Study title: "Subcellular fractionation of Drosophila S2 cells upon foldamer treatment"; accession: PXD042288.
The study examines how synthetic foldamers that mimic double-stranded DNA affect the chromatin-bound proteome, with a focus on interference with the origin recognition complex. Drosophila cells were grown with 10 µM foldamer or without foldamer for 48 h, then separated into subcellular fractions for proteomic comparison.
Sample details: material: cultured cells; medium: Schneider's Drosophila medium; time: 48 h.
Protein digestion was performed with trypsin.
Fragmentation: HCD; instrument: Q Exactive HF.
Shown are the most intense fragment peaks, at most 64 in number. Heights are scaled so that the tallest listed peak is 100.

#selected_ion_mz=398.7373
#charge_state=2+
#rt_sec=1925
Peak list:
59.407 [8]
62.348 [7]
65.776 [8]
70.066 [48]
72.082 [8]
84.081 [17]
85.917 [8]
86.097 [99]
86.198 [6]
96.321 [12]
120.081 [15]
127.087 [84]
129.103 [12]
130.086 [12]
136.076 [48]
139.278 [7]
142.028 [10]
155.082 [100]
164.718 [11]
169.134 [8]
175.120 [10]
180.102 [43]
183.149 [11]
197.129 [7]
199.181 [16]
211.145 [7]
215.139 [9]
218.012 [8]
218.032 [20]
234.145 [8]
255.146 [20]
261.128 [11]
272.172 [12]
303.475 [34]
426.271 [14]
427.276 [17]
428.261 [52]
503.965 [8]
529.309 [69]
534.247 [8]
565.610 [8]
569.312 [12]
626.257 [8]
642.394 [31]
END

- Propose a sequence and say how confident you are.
  GPLTGVPR
Reliability: very high

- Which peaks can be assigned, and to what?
  155.082 -> b(2) | 86.097 -> Imm-L/I | 127.087 -> a(2) | 529.309 -> y(5) | 428.261 -> y(4) | 70.066 -> Imm-P | 642.394 -> y(6) | 255.146 -> y(2)-NH3 | 272.172 -> y(2) | 183.149 -> internal-PL-CO | 175.120 -> y(1) | 215.139 -> internal-LT | 169.134 -> internal-VP-CO | 72.082 -> Imm-V | 211.145 -> internal-PL | 197.129 -> internal-VP